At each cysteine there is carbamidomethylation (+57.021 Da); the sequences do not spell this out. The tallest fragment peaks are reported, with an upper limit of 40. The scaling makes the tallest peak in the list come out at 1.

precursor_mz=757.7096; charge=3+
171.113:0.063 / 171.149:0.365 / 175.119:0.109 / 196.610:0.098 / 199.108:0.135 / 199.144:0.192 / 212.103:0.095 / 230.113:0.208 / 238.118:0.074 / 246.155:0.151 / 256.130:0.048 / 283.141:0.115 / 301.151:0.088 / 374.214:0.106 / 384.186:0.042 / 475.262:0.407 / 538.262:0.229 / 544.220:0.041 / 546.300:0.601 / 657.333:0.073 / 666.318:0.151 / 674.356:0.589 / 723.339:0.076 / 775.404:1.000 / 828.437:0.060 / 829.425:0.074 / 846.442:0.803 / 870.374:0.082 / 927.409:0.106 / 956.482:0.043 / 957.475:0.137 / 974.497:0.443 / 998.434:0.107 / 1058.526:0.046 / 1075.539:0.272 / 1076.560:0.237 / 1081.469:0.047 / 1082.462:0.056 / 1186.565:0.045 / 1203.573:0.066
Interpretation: VVPTGPGQQGM[Oxidation]GATQATQATQAR (99%)
Mods: oxidation on M11
Elemental formula: C92H155N31O34S
Precursor mass error: -0.2 ppm
Share of listed intensity explained: 84%
Bonds covered: 11 of 22
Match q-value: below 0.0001
Taxon: Sordaria macrospora
Explained peaks: int. PT-CO at 171.113 | a2 at 171.149 | y1 at 175.119 | int. PT at 199.108 | b2 at 199.144 | int. GPG at 212.103 | int. TQ at 230.113 | int. PTG-H2O at 238.118 | y2 at 246.155 | int. PTG at 256.130 | int. PGQ at 283.141 | int. ATQ at 301.151 | y3 at 374.214 | y4 at 475.262 | int. PTGPGQ at 538.262 | y5 at 546.300 | y6-NH3 at 657.333 | y6 at 674.356 | y7 at 775.404 | y8-H2O at 828.437 | y8 at 846.442 | y9-H2O at 956.482 | y9-NH3 at 957.475 | y9 at 974.497 | y10-NH3 at 1058.526 | y10 at 1075.539

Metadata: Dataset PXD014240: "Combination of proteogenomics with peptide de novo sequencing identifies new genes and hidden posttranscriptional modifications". The sample originates from Sordaria macrospora. Experimental condition: strain: R19027 (wild type); genotype: wild type; genome: PRJNA391581; material: mycelium; time: 7 days; medium: BMM liquid medium; method: trypsin digestion, pH 8. Proteins were digested with trypsin.